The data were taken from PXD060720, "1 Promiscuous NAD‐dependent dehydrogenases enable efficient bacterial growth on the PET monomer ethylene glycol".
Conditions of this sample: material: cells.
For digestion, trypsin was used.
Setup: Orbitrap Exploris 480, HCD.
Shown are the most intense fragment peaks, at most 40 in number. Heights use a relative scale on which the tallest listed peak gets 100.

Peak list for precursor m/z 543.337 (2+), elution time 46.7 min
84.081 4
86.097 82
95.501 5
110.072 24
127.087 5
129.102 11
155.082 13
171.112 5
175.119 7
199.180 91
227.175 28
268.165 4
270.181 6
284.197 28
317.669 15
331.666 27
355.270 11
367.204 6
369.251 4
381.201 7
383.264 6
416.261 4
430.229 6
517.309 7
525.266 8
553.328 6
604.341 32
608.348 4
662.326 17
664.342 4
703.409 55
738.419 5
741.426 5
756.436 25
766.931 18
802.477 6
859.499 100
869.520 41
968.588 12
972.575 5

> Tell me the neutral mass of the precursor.
1084.659 Da, calculated as (m/z − 1.00728) × 2.

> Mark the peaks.
175.119 -> y1 +R | 416.261 -> y4 +AVA | 517.309 -> y5 +T | 604.341 -> y6 +S | 703.409 -> y7 +V | 802.477 -> y8 +V | 859.499 -> y9 +G | 972.575 -> y10 +I | 227.175 -> b2 +LI | 284.197 -> b3 +G | 383.264 -> b4 +V | 199.180 -> a2 | 355.270 -> a4 | 171.112 -> int IG | 270.181 -> int IGV | 369.251 -> int IGVV | 86.097 -> imm L/I

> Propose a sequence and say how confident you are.
LIGVVSTAVAR
Confidence in the match: firm

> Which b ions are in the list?
b2, b3 and b4.

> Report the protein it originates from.
Malate dehydrogenase (Oxaloacetate-decarboxylating) (NADP(+))., Phosphate acetyltransferase (Pden_2224, A1B472), residues 391 to 401.

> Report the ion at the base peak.
The peak at m/z 859.499 is assigned to y9, which represents the last 9 residues (GVVSTAVAR), charge 1+.